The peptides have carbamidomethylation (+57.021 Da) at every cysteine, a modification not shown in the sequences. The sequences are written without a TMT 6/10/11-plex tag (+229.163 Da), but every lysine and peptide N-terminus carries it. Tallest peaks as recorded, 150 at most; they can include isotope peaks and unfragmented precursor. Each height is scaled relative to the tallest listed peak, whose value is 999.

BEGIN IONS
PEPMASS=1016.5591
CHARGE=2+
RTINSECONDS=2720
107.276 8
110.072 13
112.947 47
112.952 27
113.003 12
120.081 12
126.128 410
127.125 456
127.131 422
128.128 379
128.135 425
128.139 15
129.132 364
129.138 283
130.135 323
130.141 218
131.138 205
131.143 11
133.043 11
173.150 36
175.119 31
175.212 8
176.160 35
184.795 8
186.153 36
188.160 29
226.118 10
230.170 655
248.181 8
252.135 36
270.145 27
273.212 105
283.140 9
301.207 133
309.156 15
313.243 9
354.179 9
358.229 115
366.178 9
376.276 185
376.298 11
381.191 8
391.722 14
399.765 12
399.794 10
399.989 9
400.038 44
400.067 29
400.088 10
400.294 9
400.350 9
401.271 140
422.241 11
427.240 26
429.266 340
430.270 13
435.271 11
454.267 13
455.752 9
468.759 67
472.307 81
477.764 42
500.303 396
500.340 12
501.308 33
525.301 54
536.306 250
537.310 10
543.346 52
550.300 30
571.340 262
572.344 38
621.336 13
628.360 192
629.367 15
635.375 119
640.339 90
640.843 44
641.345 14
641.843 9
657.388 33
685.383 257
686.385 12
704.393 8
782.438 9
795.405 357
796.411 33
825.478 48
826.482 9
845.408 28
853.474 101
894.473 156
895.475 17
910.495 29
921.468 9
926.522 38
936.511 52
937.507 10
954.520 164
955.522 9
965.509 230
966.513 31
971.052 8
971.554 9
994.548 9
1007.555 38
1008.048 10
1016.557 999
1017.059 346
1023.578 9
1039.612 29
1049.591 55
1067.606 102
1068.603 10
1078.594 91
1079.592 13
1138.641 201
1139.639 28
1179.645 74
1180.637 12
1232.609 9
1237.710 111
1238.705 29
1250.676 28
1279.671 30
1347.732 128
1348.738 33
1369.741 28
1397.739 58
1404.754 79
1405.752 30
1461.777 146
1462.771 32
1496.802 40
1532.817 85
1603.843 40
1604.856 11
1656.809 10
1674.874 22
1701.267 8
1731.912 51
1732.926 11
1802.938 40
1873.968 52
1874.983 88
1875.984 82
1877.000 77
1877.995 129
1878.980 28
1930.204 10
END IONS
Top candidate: AGAAAGGPATLAVCVCK 99%
Modifications: only the fixed ones | Formula: C81[13C]8H152N22[15N]2O25S2 | Share of listed intensity explained: 87% | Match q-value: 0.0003 | Source protein: Insulin-like growth factor binding protein 7 (Igfbp7, F1M9B2) | Measured neutral mass: 2031.104 Da | Residues the ladder does not order: none
Peak identities: 376.28 (y1), 536.31 (y2), 635.38 (y3), 795.41 (y4), 894.47 (y5), 965.51 (y6), 1078.59 (y7), 1179.65 (y8), 1250.68 (y9), 1347.73 (y10), 1404.75 (y11), 1461.78 (y12), 1532.82 (y13), 1603.84 (y14), 1674.87 (y15), 1731.91 (y16), 301.21 (b1), 358.23 (b2), 429.27 (b3), 500.30 (b4), 571.34 (b5), 628.36 (b6), 685.38 (b7), 782.44 (b8), 853.47 (b9), 954.52 (b10), 1067.61 (b11), 1138.64 (b12), 1237.71 (b13), 1397.74 (b14), 1496.80 (b15), 936.51 (b10-18), 1049.59 (b11-18), 273.21 (a1), 401.27 (a3), 472.31 (a4), 543.35 (a5), 657.39 (a7), 825.48 (a9), 926.52 (a10), 1039.61 (a11), 1369.74 (a14), 1007.56 (prec-18(2+)), 1016.56 (prec(2+)), 226.12 (int GPA), 252.14 (int PAT-18), 270.15 (int PAT), 283.14 (int AGGP), 454.27 (int PATLA), 133.04 (imm(C(cam))), 230.17 (cleaved tag), 126.13 (reporter), 127.13 (reporter), 127.13 (reporter), 128.13 (reporter), 128.14 (reporter), 128.14 (reporter), 129.13 (reporter), 129.14 (reporter), 130.14 (reporter), 130.14 (reporter), 131.14 (reporter), 131.14 (reporter), 430.27 (b3 M+1), 501.31 (b4 M+1), 537.31 (y2 M+1), 572.34 (b5 M+1), 629.37 (b6 M+1), 686.39 (b7 M+1), 796.41 (y4 M+1), 826.48 (a9 M+1), 895.48 (y5 M+1), 937.51 (b10-18 M+1), 955.52 (b10 M+1), 966.51 (y6 M+1), 1008.05 (prec-18(2+) M+1), 1017.06 (prec(2+) M+1), 1068.60 (b11 M+1), 1079.59 (y7 M+1), 1139.64 (b12 M+1), 1238.71 (b13 M+1), 1348.74 (y10 M+1), 1405.75 (y11 M+1), 1462.77 (y12 M+1), 1604.86 (y14 M+1), 1732.93 (y16 M+1)

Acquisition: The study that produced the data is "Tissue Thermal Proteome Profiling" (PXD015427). The sample comes from Rattus norvegicus. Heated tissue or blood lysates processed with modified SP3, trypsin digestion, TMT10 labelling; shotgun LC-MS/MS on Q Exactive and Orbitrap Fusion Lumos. The proteins were cleaved with trypsin. Fragmentation | HCD.